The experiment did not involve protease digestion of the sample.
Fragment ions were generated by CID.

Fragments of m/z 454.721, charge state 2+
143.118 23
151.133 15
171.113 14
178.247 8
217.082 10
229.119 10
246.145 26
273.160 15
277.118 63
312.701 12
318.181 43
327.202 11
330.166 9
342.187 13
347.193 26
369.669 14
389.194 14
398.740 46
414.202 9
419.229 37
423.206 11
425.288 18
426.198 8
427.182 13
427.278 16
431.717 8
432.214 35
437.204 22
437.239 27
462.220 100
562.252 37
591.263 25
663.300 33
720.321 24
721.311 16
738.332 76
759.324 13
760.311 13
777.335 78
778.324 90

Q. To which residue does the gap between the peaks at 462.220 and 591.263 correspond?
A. The spacing comes out at 129.043. That corresponds to glutamate (E), residue mass 129.043.

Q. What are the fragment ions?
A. 246.15 -> y2, 347.19 -> y3, 462.22 -> y4, 591.26 -> y5, 738.33 -> y6, 171.11 -> b2, 318.18 -> b3, 562.25 -> b5, 663.30 -> b6, 777.34 -> b7, 229.12 -> y2-NH3, 330.17 -> y3-NH3, 720.32 -> y6-H2O, 721.31 -> y6-NH3, 759.32 -> b7-H2O, 760.31 -> b7-NH3, 143.12 -> a2, 217.08 -> int. DT, 277.12 -> int. FE

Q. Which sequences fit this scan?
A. GLFEDTNL
Certainty: near certain

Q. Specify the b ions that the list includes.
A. b2, b3, b5, b6 and b7.

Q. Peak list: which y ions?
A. y2, y3, y4, y5 and y6.

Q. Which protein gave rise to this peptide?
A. Histone H3.3 (H3-3A, P84243), residues 103 to 110; it is shared, with other genes numbering 4.